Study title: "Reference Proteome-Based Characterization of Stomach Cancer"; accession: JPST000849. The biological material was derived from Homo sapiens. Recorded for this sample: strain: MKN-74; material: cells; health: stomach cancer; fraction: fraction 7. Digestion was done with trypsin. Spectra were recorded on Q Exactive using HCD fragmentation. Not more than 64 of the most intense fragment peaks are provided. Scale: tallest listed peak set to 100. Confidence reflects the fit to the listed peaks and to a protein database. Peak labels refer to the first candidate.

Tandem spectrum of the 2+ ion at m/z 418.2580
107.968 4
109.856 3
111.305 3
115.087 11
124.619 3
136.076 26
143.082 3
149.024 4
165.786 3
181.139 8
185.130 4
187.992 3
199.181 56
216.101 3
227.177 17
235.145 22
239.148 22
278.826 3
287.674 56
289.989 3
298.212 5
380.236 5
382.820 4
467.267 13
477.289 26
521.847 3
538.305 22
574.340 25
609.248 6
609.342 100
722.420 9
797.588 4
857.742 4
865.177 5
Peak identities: 609.342 [y6] | 199.181 [a2] | 538.305 [y5] | 227.177 [b2] | 467.267 [y4] | 115.087 [internal-AA-CO] | 722.420 [y7] | 181.139 [y1] | 298.212 [b3] | 380.236 [y3] | 185.130 [internal-LA] | 143.082 [internal-AA]
Match: LLAASQAR(+6)
Match confidence: 0.99
Other contenders: none found
Calculated mass: 834.5019 Da | Precursor error: -0.5 ppm | Cleavages seen: 6 of 7 | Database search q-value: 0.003 | From protein: Periplakin (PPL, O60437) | Residues: 201-208 | Measured neutral mass: 834.501 Da | Residues whose order the peaks leave open: Q6-A7